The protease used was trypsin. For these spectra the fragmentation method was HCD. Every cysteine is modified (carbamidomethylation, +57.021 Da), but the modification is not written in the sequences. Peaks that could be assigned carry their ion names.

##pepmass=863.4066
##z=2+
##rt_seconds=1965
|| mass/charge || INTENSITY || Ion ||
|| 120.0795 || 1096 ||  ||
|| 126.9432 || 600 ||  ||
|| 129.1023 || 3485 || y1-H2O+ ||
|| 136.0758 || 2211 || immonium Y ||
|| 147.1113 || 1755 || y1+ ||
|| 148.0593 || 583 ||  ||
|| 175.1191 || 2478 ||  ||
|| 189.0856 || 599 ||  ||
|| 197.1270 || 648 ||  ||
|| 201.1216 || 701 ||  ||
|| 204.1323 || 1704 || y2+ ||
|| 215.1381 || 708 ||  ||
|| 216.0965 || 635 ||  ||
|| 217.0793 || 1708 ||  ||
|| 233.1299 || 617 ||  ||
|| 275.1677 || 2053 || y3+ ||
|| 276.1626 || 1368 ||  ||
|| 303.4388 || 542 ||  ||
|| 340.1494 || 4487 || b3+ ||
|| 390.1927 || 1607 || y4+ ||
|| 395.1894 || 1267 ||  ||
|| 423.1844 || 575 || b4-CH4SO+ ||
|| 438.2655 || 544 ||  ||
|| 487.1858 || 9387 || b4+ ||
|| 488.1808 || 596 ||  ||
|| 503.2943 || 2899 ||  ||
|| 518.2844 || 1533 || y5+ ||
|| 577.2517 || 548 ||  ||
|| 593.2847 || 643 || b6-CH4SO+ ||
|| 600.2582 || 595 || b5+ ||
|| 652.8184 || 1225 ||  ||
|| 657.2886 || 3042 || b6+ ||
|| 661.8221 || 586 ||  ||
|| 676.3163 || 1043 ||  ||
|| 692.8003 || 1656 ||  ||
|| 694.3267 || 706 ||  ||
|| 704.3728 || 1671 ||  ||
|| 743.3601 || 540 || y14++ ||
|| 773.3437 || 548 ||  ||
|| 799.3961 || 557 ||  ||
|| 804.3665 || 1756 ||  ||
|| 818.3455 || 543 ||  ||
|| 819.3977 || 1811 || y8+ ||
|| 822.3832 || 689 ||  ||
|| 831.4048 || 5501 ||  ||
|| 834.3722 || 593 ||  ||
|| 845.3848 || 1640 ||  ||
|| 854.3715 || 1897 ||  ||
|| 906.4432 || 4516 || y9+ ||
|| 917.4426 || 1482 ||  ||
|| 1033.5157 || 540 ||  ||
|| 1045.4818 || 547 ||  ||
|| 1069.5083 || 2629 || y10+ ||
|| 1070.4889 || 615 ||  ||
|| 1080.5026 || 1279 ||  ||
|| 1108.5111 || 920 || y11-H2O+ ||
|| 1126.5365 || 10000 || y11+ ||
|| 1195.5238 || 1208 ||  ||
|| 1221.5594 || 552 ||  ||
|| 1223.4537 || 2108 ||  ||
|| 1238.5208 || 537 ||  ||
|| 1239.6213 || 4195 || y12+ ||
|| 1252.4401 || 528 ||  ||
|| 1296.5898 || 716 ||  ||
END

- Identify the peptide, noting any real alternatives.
  [Gln->pyro-Glu]-QEVM[Oxidation]LGYSDSVKDAGK
Probability correct: 99%